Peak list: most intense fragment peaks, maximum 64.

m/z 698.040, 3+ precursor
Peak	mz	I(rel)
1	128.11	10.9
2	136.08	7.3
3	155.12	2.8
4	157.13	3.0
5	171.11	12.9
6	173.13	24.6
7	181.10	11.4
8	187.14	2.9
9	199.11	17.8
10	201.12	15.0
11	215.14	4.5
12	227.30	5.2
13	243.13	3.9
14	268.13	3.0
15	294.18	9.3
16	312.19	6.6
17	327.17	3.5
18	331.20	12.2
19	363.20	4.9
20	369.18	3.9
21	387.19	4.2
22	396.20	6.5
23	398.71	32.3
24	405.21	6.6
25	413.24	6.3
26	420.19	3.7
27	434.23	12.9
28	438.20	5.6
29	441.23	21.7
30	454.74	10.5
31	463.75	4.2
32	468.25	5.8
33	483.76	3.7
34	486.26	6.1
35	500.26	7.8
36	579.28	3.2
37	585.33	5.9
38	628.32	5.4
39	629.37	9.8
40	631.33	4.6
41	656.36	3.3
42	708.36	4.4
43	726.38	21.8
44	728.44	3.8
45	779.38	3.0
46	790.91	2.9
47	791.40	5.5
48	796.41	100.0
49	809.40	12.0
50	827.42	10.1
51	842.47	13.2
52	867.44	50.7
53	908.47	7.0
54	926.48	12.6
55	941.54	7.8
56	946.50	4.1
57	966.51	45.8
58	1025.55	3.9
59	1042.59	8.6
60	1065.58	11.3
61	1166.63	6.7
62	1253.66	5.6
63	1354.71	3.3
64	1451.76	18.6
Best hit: VTPTLEPTSTVVAPAQHSTR (99%)
Modified residues: none
Molecular formula: C90H150N26O31
Bonds covered: 13 of 19
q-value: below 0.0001
Order not shown by the fragments: V1-T2, P3-L5, P14-A15, S18-R20
Fragment assignments:
mz,ion
171.11,int(VA)
173.13,a2
181.10,int(TP-H2O)
187.14,int(TL-CO)
199.11,int(TP)
201.12,b2
215.14,int(TL)
243.13,int(LE)
294.18,int(PTL-H2O)
312.19,int(PTL)
363.20,y3
387.19,int(PTST)
398.71,y7(2+)
413.24,int(TPTL)
434.23,y8(2+)
441.23,int(PTLE)
483.76,y9(2+)
486.26,int(PTSTV)
500.26,y4
585.33,int(PTSTVV)
628.32,y5
631.33,y18(3+)
726.38,y14(2+)
779.38,y7-NH3
790.91,y15(2+)
796.41,y7
867.44,y8
908.47,b9-H2O
926.48,b9
946.50,y18(2+)
966.51,y9
1065.58,y10
1166.63,y11
1253.66,y12
1354.71,y13
1451.76,y14

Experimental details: The specimen is from Arabidopsis thaliana. The proteins were cleaved with trypsin. For these measurements the instrument was Orbitrap Exploris 480 and fragmentation was done by HCD.